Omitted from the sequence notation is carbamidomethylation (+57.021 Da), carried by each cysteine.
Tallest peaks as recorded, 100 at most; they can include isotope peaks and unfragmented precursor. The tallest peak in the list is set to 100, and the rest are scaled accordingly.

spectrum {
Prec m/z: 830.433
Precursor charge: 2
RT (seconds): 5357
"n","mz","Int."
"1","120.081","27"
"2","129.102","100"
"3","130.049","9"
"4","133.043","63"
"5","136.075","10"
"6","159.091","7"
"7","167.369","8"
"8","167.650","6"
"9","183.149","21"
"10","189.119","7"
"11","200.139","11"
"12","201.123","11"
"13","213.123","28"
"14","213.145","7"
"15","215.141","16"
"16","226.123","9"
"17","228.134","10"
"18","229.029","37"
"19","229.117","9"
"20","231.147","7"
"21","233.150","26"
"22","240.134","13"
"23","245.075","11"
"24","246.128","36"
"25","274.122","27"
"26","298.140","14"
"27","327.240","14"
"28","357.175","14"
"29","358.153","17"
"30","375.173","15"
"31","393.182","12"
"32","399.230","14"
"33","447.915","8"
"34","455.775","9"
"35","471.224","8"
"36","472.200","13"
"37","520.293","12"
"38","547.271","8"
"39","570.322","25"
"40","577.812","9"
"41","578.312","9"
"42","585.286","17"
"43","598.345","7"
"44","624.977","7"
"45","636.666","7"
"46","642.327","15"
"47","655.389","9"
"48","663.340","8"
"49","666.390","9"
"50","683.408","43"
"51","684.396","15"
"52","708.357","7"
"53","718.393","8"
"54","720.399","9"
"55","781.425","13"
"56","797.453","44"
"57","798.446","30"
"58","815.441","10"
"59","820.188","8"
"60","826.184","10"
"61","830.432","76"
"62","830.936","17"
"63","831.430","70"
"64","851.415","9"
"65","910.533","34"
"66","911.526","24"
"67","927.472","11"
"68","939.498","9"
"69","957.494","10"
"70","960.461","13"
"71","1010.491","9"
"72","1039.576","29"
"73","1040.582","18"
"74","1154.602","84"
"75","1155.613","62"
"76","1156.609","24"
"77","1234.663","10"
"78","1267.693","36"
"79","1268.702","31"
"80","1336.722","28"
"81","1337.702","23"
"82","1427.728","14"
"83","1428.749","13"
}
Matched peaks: 233.150 y2 +LT; 393.182 y3 +C; 327.240 b3 +KVV; 570.322 b5 +NE; 683.408 b6 +I; 797.453 b7 +N; 399.230 b7^2+; 910.533 b8 +I; 455.775 b8^2+; 1039.576 b9 +E; 520.293 b9^2+; 1154.602 b10 +D; 577.812 b10^2+; 1267.693 b11 +L; 1427.728 b12 +C; 215.141 y2-H2O; 375.173 y3-H2O; 666.390 b6-NH3; 830.432 p^2+; 357.175 int(NEI); 471.224 int(NEIN); 133.043 imm(C(cam)); 578.312 b10^2+ isotope; 830.936 p^2+ isotope; 1040.582 b9 isotope; 1155.613 b10 isotope; 1156.609 b10 2nd isotope; 1268.702 b11 isotope
ID: KVVNEINIEDLCLT (99%)
PTMs: only the fixed ones
Theoretical neutral mass: 1658.8549 Da
Explained intensity: 47%
Bond coverage: 9 of 13
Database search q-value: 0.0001
From protein: CDGSH iron-sulfur domain-containing protein 2 (CISD2, Q8N5K1)
Residues: 81-94
Protein's organism: Homo sapiens
Order not shown by the fragments: K1-V3, N4-E5, L13-T14

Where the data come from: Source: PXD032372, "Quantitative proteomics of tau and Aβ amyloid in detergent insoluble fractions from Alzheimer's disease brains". Taxonomy: Homo sapiens. Cleavage enzyme: Lys-N. Mass spectrometer Orbitrap Eclipse, fragmentation HCD.